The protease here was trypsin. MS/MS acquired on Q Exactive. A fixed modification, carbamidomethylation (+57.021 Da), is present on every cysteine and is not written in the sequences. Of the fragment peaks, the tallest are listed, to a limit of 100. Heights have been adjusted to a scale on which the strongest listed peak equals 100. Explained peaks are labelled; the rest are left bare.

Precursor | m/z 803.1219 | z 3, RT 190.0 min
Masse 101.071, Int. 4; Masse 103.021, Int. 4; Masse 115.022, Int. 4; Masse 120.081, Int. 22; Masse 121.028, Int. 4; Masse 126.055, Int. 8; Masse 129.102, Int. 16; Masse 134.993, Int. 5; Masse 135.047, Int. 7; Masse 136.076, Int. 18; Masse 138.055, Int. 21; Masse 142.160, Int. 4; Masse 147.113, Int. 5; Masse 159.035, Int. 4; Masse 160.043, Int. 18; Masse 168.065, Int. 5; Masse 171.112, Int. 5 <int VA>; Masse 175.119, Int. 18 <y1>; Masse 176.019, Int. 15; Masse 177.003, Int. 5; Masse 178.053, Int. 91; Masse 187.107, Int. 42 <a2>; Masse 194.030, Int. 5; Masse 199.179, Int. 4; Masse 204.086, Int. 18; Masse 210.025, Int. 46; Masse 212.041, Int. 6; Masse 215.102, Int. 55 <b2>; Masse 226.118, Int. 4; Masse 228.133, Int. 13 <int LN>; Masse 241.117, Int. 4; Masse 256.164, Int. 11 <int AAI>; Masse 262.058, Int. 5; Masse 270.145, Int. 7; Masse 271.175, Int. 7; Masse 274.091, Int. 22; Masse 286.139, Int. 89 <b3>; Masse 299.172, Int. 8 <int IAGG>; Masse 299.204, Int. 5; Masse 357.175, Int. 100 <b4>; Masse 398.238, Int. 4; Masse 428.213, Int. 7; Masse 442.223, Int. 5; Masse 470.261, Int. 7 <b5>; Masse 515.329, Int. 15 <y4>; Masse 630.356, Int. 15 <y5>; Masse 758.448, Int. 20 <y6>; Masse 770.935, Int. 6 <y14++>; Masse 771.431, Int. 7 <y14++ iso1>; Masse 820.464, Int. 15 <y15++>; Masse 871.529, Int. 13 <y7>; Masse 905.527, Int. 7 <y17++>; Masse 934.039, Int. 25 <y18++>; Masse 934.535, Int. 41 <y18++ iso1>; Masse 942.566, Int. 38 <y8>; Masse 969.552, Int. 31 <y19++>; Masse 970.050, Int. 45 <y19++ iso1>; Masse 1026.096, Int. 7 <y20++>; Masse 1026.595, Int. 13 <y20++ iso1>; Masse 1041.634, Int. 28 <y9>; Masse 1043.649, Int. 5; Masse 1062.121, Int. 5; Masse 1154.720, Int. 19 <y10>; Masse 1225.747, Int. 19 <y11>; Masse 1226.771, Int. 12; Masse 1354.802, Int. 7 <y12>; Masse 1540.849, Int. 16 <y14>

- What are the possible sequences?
  DVAAIAGGLVDAEALVALKDLLNR - 0.99

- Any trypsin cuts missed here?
  1: after K19.